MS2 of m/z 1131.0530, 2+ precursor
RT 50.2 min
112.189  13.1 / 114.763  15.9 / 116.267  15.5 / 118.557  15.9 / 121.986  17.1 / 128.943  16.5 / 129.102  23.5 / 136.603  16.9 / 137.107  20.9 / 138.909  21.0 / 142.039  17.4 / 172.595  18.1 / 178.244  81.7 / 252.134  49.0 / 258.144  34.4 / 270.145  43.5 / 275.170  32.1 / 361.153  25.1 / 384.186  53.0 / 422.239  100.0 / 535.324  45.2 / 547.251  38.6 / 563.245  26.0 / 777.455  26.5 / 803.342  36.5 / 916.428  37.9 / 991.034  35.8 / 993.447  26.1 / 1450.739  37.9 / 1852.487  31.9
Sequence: (+26)-DKNYTYTGTDAIDEIIFQK [low, 40%]
Fragment assignments: y1-H2O (129.10) | b2-H2O (252.13) | y2-NH3 (258.14) | b2 (270.15) | y2 (275.17) | b3 (384.19) | y3 (422.24) | y4 (535.32) | b4 (547.25) | y6 (777.46) | y13 (1450.74)

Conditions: The biological material was derived from Prevotella intermedia ATCC 25611 = DSM 20706. Recorded for this sample: strain: ATCC 25611; medium: brain-heart infusion and tryptic soy broth with hemin, vitamin K and cysteine; time: 24 h growth. Proteins were subjected to digestion with trypsin. Mass spectrometer: Orbitrap Fusion Lumos.